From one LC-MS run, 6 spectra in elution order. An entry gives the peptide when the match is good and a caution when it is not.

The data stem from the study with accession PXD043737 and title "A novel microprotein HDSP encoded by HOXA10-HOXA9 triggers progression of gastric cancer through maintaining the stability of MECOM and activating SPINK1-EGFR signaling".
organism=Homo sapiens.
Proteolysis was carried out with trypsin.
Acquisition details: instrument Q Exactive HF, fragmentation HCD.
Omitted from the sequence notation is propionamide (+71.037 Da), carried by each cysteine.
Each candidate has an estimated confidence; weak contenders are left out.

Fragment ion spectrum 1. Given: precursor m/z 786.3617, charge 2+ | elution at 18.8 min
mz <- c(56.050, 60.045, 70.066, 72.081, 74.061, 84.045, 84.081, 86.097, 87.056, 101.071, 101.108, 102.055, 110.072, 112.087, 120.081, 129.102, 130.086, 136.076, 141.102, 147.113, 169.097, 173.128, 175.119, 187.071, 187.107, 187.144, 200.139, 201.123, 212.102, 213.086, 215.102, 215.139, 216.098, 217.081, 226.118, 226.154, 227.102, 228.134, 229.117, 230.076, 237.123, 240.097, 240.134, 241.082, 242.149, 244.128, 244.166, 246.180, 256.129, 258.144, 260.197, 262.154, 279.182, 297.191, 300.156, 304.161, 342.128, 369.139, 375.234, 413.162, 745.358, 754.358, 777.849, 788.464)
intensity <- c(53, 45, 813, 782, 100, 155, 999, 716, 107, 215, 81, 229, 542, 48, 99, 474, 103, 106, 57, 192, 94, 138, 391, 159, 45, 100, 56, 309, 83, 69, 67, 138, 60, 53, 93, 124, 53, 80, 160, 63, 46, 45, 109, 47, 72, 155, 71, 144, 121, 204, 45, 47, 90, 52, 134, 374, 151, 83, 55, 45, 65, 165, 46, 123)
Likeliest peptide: KPASFM[Oxidation]TSICDER (highly likely, 90%)
PTMs: oxidation on M6
Matched intensity: 42%
Backbone bonds with an ion: 4 of 12
Source protein: ATP-citrate synthase (ACLY, P53396)
Taxon: Homo sapiens
Peak identities:
| m/z | ion |
|---|---|
| 84.081 | Imm-K-NH3 |
| 70.066 | Imm-P |
| 86.097 | Imm-L/I |
| 175.119 | y1 |
| 304.161 | y2 |
| 102.055 | Imm-E |
| 84.045 | Imm-E-H2O |
| 226.154 | b2 |
| 256.129 | internal-PAS |
| 74.061 | Imm-T |
| 120.081 | Imm-F |
| 279.182 | b3-H2O |
| 101.108 | a1 |
| 297.191 | b3 |
| 112.087 | Imm-R-NH3 |
| 777.849 | precursor-NH3++ |
| 60.045 | Imm-S |

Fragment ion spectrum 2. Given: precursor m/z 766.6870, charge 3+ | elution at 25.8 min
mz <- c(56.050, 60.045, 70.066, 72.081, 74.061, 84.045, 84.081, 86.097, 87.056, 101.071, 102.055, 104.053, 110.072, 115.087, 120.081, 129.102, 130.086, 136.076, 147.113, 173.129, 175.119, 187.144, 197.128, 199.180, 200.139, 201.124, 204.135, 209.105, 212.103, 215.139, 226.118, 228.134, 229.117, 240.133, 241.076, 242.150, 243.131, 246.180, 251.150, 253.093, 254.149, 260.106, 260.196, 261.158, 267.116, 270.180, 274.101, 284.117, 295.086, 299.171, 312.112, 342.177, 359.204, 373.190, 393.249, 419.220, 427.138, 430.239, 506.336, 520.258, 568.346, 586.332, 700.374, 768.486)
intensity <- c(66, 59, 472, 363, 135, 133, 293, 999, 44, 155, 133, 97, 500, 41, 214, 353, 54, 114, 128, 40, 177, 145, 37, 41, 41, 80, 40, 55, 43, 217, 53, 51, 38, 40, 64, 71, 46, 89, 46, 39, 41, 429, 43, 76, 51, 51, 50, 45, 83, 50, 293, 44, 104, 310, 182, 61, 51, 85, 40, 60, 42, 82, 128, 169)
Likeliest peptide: CHDGTIEFTSIDAHNGVAPSR (highly likely, 90%)
PTMs: only the fixed ones
Matched intensity: 58%
Backbone bonds with an ion: 8 of 20
Source protein: Serine/threonine-protein kinase VRK1 (VRK1, Q99986)
Taxon: Homo sapiens
Peak identities:
| m/z | ion |
|---|---|
| 86.097 | Imm-L/I |
| 110.072 | Imm-H |
| 70.066 | Imm-P |
| 72.081 | Imm-V |
| 312.112 | b2 |
| 215.139 | internal-TI |
| 120.081 | Imm-F |
| 175.119 | y1 |
| 187.144 | internal-TI-CO |
| 74.061 | Imm-T |
| 102.055 | Imm-E |
| 84.045 | Imm-E-H2O |
| 700.374 | y7 |
| 359.204 | y3 |
| 430.239 | y4 |
| 586.332 | y6 |
| 201.124 | internal-SI |
| 419.220 | y8++ |
| 60.045 | Imm-S |
| 209.105 | internal-AH |
| 228.134 | internal-GVA |
| 427.138 | b3 |
| 284.117 | a2 |
| 342.177 | y3-NH3 |
| 87.056 | Imm-N |
| 173.129 | internal-SI-CO |
| 253.093 | internal-HD |
| 229.117 | internal-ID |
| 197.128 | internal-TI-H2O |

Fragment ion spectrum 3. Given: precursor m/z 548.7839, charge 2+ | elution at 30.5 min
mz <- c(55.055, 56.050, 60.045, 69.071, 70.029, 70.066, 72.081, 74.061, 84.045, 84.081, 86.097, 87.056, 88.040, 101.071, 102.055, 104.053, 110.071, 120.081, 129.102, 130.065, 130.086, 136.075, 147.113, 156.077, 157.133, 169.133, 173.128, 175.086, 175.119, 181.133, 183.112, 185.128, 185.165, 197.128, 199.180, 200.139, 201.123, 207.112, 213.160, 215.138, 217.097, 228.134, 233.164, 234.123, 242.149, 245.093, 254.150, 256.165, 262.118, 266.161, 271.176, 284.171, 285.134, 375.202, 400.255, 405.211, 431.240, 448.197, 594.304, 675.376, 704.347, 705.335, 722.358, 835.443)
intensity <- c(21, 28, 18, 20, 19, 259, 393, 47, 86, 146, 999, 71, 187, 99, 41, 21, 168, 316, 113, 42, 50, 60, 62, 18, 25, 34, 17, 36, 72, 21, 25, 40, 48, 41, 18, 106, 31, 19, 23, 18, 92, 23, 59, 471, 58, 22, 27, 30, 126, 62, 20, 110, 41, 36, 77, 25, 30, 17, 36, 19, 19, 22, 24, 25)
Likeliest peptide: NFIQYFHK (almost certain, 99%)
PTMs: none
Matched intensity: 61%
Backbone bonds with an ion: 6 of 7
Source protein: Eukaryotic translation initiation factor 3 subunit L (EIF3L, Q9Y262)
Taxon: Homo sapiens
Peak identities:
| m/z | ion |
|---|---|
| 86.097 | Imm-L/I |
| 234.123 | a2 |
| 120.081 | Imm-F |
| 110.071 | Imm-H |
| 84.081 | Imm-K-NH3 |
| 262.118 | b2 |
| 129.102 | y1-H2O |
| 284.171 | y2 |
| 101.071 | Imm-Q |
| 84.045 | Imm-Q-NH3 |
| 87.056 | a1 |
| 266.161 | y2-H2O |
| 147.113 | y1 |
| 136.075 | Imm-Y |
| 242.149 | internal-IQ |
| 130.086 | y1-NH3 |
| 285.134 | internal-FH |
| 375.202 | b3 |
| 594.304 | y4 |
| 431.240 | y3 |
| 405.211 | internal-IQY |
| 835.443 | y6 |
| 722.358 | y5 |
| 245.093 | b2-NH3 |
| 705.335 | y5-NH3 |
| 448.197 | internal-YFH |

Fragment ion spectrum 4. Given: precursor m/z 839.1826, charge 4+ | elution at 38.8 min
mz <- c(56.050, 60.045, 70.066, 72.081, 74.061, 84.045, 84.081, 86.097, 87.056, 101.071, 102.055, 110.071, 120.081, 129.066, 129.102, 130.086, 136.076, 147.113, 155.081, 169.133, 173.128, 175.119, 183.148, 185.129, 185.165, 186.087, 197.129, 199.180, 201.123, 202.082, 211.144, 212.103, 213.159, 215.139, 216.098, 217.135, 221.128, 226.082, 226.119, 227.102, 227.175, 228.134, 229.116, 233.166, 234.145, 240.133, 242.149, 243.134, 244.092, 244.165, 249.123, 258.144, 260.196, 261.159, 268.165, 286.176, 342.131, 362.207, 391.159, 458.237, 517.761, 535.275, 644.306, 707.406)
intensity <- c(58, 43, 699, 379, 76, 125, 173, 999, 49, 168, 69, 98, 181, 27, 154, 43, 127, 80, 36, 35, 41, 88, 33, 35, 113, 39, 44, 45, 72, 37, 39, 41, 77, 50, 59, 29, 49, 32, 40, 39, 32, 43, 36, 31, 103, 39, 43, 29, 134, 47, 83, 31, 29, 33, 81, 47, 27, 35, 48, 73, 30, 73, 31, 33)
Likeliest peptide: RKELEQVCNPIISGLYQGAGGPGPGGFGAQGPK (about even, 60%)
Peak identities:
| m/z | ion |
|---|---|
| 86.097 | Imm-L/I |
| 70.066 | Imm-P |
| 72.081 | Imm-V |
| 120.081 | Imm-F |
| 84.081 | Imm-K-NH3 |
| 101.071 | Imm-Q |
| 129.102 | y1-H2O |
| 136.076 | Imm-Y |
| 84.045 | Imm-E-H2O |
| 147.113 | y1 |
| 74.061 | y1++ |
| 458.237 | y10++ |
| 535.275 | y12++ |
| 201.123 | internal-IS |
| 102.055 | Imm-E |
| 215.139 | internal-EL-CO |
| 87.056 | Imm-N |
| 244.165 | y2 |
| 199.180 | internal-II-CO |
| 60.045 | Imm-S |
| 130.086 | y1-NH3 |
| 228.134 | internal-QV |
| 212.103 | internal-NP |
| 173.128 | internal-IS-CO |
| 186.087 | internal-QG |
| 240.133 | internal-KE-H2O |
| 211.144 | internal-PI |
| 155.081 | internal-GP |
| 183.148 | internal-PI-CO |
| 227.175 | internal-II |
| 258.144 | internal-KE |
| 243.134 | internal-EL |
| 129.066 | internal-GA |

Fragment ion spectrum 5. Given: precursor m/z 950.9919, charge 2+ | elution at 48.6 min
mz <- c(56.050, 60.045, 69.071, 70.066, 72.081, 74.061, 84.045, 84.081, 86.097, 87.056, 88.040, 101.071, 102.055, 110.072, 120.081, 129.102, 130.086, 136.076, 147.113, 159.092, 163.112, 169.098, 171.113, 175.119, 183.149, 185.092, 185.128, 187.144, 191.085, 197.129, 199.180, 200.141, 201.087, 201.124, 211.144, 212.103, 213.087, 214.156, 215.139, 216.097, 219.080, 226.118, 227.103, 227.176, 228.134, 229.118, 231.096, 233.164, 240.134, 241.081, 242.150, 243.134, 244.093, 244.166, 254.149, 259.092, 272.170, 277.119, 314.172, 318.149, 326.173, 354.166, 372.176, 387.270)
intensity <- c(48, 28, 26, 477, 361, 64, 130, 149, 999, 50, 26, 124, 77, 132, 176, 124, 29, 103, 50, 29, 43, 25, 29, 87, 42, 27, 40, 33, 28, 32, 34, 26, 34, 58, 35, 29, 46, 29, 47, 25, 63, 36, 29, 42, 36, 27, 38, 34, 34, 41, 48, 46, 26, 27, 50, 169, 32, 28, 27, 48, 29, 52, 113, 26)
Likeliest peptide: EELIAELQDCEGLIVR (highly likely, 85%)
PTMs: only the fixed ones
Matched intensity: 45%
Backbone bonds with an ion: 4 of 15
Source protein: D-3-phosphoglycerate dehydrogenase (PHGDH, O43175)
Taxon: Homo sapiens
Peak identities:
| m/z | ion |
|---|---|
| 86.097 | Imm-L/I |
| 72.081 | Imm-V |
| 259.092 | b2 |
| 84.045 | Imm-E-H2O |
| 101.071 | Imm-Q |
| 372.176 | b3 |
| 175.119 | y1 |
| 102.055 | a1 |
| 354.166 | b3-H2O |
| 241.081 | b2-H2O |
| 231.096 | a2 |
| 314.172 | internal-IAE |
| 387.270 | y3 |
| 88.040 | Imm-D |

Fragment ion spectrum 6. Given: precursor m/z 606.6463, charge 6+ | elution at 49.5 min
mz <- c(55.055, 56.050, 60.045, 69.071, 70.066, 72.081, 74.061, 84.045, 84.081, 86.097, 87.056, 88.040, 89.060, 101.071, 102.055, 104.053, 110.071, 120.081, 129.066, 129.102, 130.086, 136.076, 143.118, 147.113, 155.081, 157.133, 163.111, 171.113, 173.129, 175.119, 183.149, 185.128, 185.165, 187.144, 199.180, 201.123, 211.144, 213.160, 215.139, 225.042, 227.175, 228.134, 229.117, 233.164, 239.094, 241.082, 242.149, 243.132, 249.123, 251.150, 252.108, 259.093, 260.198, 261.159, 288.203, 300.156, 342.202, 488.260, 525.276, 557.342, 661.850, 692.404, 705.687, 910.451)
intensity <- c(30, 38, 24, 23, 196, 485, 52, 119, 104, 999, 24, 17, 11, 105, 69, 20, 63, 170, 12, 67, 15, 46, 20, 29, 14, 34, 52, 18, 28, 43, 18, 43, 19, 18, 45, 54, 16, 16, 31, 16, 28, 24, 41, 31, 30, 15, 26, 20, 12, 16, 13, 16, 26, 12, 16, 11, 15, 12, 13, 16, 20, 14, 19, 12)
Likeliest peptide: KMALIQM[Oxidation]GSVEEAVQALIDLHNHDLGENHHLR (about even, 50%); or KM[Oxidation]ALIQMGSVEEAVQALIDLHNHDLGENHHLR (less likely, 10%)
The doubt is over which residue is modified.
Peak identities for the first candidate:
| m/z | ion |
|---|---|
| 86.097 | Imm-L/I |
| 72.081 | Imm-V |
| 84.045 | Imm-E-H2O |
| 101.071 | Imm-Q |
| 84.081 | Imm-K-NH3 |
| 102.055 | Imm-E |
| 110.071 | Imm-H |
| 201.123 | internal-VE-CO |
| 199.180 | internal-LI-CO |
| 175.119 | y1 |
| 185.128 | internal-AL |
| 229.117 | internal-VE |
| 157.133 | internal-AL-CO |
| 227.175 | internal-LI |
| 242.149 | internal-IQ |
| 60.045 | Imm-S |
| 87.056 | Imm-N |
| 228.134 | internal-VQ |
| 104.053 | Imm-M |
| 143.118 | internal-AV-CO |
| 171.113 | internal-AV |
| 88.040 | Imm-D |
| 251.150 | internal-LH |
| 288.203 | y2 |
| 259.093 | internal-EE |
| 342.202 | internal-LID |
| 241.082 | internal-EE-H2O |
| 252.108 | internal-HN |
| 488.260 | y8++ |
| 910.451 | y15++ |
| 300.156 | internal-EAV |